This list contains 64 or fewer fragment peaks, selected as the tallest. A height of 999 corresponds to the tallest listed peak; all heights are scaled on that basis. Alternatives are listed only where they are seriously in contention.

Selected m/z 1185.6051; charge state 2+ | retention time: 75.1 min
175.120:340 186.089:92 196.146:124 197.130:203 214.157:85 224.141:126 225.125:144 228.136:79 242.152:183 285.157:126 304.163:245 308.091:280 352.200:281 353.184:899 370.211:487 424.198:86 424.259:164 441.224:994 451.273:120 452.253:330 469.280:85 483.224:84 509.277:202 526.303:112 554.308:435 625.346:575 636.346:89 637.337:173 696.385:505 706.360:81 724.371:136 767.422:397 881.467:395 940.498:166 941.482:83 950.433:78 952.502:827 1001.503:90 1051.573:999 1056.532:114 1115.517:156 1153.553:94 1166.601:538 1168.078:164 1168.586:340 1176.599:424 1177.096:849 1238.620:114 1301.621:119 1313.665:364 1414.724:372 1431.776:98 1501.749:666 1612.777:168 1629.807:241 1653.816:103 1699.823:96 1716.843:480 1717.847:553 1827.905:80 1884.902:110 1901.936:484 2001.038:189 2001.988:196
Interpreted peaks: 175.120 -> y1 | 304.163 -> y2 | 441.224 -> y3 | 554.308 -> y4 | 625.346 -> y5 | 696.385 -> y6 | 767.422 -> y7 | 881.467 -> y8 | 952.502 -> y9 | 1051.573 -> y10 | 1166.601 -> y11 | 1313.665 -> y12 | 1414.724 -> y13 | 1501.749 -> y14 | 1629.807 -> y15 | 1716.843 -> y16 | 1901.936 -> y18 | 242.152 -> b2 | 370.211 -> b3 | 469.280 -> b4 | 526.303 -> b5 | 424.198 -> y3-NH3 | 1612.777 -> y15-NH3 | 1699.823 -> y16-NH3 | 1884.902 -> y18-NH3 | 224.141 -> b2-H2O | 225.125 -> b2-NH3 | 352.200 -> b3-H2O | 353.184 -> b3-NH3 | 451.273 -> b4-H2O | 452.253 -> b4-NH3 | 509.277 -> b5-NH3 | 636.346 -> b6-H2O | 637.337 -> b6-NH3 | 724.371 -> b7-NH3 | 1301.621 -> b12-H2O | 214.157 -> a2 | 1176.599 -> parent-H2O++ | 1177.096 -> parent-NH3++ | 186.089 -> int. GQ | 228.136 -> int. QV | 285.157 -> int. QVG | 1717.847 -> y16 isotope
Shortlist:
1) QLQVGQSQSTFDVANAAAIHER, 99%
Precursor mass error: +9.8 ppm; Backbone bonds with an ion: 20 of 21; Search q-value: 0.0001; Neutral mass: 2369.196 Da; Order not fixed by the main ion series: Q1-L2

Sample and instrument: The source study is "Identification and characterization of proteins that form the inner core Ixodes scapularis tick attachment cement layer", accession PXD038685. The study covers Ixodes scapularis and Oryctolagus cuniculus. The study identifies proteins forming the inner core layer of Ixodes scapularis attachment cement, aiming to find targets whose disruption would prevent tick feeding. Cement was isolated by laser-capture microdissection from cryosections of rabbit skin biopsies at sites where adult female ticks had been attached for 6 h or 24 h, and proteins were identified by LC-MS/MS, with unfed tick mouthparts used for comparison. The sample: extract: urea protein extract, trypsin digest. Digested with trypsin. Mass spectrometer used: Q Exactive HF.